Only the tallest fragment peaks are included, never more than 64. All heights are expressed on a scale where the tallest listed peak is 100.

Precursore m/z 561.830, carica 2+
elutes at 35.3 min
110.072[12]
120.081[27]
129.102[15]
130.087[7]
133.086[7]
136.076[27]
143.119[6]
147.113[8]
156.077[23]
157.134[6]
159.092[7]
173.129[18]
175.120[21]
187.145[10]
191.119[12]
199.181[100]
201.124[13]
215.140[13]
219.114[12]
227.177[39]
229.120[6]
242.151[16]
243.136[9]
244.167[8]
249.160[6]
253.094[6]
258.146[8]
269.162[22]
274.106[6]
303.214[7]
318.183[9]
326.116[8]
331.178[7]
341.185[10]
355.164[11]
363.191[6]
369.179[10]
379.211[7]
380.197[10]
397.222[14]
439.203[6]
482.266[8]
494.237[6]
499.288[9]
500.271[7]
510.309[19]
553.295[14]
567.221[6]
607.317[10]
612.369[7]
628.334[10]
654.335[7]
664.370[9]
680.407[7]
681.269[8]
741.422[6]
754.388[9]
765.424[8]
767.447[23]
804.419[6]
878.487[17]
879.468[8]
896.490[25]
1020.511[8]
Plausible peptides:
1) LLESGIIQIH [0.99]
Modifications: none; Molecular formula: C51H87N13O15; Share of listed intensity explained: 48%; Species: Drosophila melanogaster; Neutral mass: 1121.645 Da; Stretches of unproven order: none
Labelled peaks:
156.077,y1
269.162,y2
397.222,y3
510.309,y4
680.407,y6
767.447,y7
896.490,y8
227.177,b2
500.271,b5
379.211,y3-H2O
380.197,y3-NH3
878.487,y8-H2O
879.468,y8-NH3
482.266,b5-H2O
199.181,a2
215.140,internal-LE-CO
242.151,internal-IQ
243.136,internal-LE
258.146,internal-SGI
274.106,internal-ESG
110.072,immonium H

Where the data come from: Source organism: Drosophila melanogaster. Sample conditions: strain: Schneider 2 (S2) cells; material: cultured cells; medium: Sf-900II serum-free medium. Cleaved with trypsin.